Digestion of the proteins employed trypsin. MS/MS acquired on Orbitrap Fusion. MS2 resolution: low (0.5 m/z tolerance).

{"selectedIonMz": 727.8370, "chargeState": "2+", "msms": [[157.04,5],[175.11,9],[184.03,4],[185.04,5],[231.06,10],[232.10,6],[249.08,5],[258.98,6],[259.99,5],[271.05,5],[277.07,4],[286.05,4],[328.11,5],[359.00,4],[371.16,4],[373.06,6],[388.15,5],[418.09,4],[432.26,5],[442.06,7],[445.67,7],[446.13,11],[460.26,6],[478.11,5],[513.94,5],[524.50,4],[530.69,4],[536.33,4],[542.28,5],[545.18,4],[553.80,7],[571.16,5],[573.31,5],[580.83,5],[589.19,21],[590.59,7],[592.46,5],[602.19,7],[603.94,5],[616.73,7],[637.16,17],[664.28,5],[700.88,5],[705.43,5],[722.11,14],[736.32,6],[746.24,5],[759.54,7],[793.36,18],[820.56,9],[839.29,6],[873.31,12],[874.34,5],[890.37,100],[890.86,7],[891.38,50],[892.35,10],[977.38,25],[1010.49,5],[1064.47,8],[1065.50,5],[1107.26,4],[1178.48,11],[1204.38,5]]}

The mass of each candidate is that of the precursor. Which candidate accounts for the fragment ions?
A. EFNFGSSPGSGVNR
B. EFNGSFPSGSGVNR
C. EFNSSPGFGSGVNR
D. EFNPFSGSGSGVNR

C, which is EFNSSPGFGSGVNR. Matching b and y ions: 8 for A, 9 for B, 13 for C and 10 for D.

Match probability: 99%
Interpreted peaks:
890.37	y9
977.38	y10
589.19	y6
793.36	y8
873.31	y9-NH3
446.13	y9^2+
1178.48	y12
175.11	y1
1064.47	y11
736.32	y7
373.06	b3-H2O
460.26	b4-H2O
258.98	b2-H2O
571.16	y6-H2O
249.08	a2
478.11	b4
1065.50	y11 M+1
157.04	y1-H2O
874.34	y9-NH3 M+1
271.05	y2-H2O
1010.49	b10
388.15	y3
277.07	b2
371.16	y3-NH3